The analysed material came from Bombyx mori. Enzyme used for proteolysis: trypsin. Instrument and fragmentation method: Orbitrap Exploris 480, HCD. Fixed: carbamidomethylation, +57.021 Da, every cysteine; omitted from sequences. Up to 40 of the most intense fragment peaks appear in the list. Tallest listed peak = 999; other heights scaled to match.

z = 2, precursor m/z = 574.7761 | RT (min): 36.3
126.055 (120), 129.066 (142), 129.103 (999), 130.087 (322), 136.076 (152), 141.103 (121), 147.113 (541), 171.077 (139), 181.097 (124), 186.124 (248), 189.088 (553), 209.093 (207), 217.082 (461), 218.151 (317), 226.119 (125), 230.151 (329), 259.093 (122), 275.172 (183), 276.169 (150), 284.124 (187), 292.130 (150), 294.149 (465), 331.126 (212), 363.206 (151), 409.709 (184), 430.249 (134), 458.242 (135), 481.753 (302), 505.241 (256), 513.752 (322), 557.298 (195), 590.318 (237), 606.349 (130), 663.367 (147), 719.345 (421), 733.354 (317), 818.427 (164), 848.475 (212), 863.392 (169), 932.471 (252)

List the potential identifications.
SENVESDLQK
Confidence: 99%

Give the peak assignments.
129.103,y(1)-H2O
130.087,y(1)-NH3
147.113,y(1)
189.088,a(2)
217.082,b(2)
275.172,y(2)
331.126,b(3)
590.318,y(5)
818.427,y(7)
932.471,y(8)

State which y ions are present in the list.
y1, y2, y5, y7 and y8.

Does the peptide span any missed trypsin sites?
No missed sites.

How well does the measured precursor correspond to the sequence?
By calculation the m/z is 574.7751, which means an error of +1.7 ppm.